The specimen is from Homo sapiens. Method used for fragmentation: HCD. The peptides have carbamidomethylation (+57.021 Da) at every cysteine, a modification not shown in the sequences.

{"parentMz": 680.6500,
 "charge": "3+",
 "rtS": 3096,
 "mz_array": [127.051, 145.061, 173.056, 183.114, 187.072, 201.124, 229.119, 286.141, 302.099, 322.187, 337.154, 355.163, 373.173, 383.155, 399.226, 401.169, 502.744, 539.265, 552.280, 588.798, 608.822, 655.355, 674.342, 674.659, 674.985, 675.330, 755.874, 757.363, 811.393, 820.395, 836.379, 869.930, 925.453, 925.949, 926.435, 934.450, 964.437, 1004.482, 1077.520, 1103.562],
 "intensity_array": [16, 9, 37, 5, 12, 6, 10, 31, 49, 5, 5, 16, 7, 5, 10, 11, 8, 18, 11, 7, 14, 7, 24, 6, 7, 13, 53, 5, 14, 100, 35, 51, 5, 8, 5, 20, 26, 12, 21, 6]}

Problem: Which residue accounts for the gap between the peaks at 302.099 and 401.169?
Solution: Gap: 99.070 | Match: valine (V) | Residue mass: 99.068

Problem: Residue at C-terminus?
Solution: The residue is lysine (K).

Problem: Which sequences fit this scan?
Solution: GDEVEYMLVSFDHENKK (99%)

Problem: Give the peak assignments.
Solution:
a2 145.06
b2 173.06
internal-EV-CO 201.12
internal-EV 229.12
b3 302.10
a4 373.17
b4-H2O 383.16
b4 401.17
y8 2+ 502.74
y9 2+ 552.28
y10 2+ 608.82
y5 655.36
y11 2+ 674.34
y12 2+ 755.87
y13-H2O 2+ 811.39
y13 2+ 820.40
y14 2+ 869.93
y15-H2O 2+ 925.45
y15-H2O 2+ isotope 925.95
y15 2+ 934.45
y8 1004.48

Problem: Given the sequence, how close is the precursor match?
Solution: From the calculated m/z, 680.6508, an error of -1.2 ppm follows.